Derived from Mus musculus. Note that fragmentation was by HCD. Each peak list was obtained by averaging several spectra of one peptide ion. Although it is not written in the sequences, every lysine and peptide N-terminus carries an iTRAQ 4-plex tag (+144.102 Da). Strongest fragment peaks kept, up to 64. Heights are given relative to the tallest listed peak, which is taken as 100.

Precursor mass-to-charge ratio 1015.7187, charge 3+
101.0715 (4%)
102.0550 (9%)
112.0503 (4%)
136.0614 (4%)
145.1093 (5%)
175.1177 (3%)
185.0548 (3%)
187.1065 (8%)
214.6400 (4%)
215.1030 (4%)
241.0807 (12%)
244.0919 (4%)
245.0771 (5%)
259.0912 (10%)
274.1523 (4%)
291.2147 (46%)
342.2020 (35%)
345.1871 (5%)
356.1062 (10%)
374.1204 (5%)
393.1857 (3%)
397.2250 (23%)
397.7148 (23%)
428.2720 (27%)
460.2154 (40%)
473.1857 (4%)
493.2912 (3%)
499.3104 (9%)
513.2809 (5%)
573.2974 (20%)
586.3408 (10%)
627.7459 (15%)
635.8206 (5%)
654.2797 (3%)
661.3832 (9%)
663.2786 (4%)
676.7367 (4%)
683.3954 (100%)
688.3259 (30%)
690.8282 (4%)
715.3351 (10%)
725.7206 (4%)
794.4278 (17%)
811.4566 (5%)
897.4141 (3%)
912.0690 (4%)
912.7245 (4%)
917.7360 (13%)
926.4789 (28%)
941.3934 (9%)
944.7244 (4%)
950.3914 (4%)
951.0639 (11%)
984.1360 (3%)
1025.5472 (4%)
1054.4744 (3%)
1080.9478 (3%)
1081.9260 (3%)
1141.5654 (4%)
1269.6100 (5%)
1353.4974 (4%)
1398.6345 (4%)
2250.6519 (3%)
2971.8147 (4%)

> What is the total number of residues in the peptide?
Number of residues: 23.

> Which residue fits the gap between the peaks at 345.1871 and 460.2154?
Gap: 115.0283 | Match: aspartate (D) | Residue mass: 115.0269

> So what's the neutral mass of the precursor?
Neutral mass: 3044.134 Da; formula: (m/z − 1.00728) × 3.

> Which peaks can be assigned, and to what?
y1: 291.2147
y2: 428.2720
y2(2+): 214.6400
y3: 499.3104
y4: 586.3408
y5: 683.3954
y5(2+): 342.2020
y6: 811.4566
y7: 926.4789
y8: 1025.5472
y8(2+): 513.2809
y10: 1269.6100
b1: 274.1523
b2: 345.1871
b3: 460.2154
b4: 573.2974
b5: 688.3259
y6-NH3: 794.4278
y6-H2O(2+): 397.2250
y6-NH3(2+): 397.7148
y11-H2O(2+): 690.8282
int. DV-CO: 187.1065
int. DV: 215.1030
int. EE-H2O: 241.0807
int. DQ: 244.0919
int. DE: 245.0771
int. EE: 259.0912
int. EED-H2O: 356.1062
int. EED: 374.1204
int. PSAH: 393.1857
int. DVEE: 473.1857
Imm-Q: 101.0715
Imm-E: 102.0550
tag ion: 145.1093

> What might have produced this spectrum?
1. EADIDS(ph)S(ph)DES(ph)DVEEDVDQPSAHK (prob. 99%)

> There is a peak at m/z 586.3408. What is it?
The identity of the m/z 586.3408 peak is y4: the last 4 residues (SAHK), charge 1+.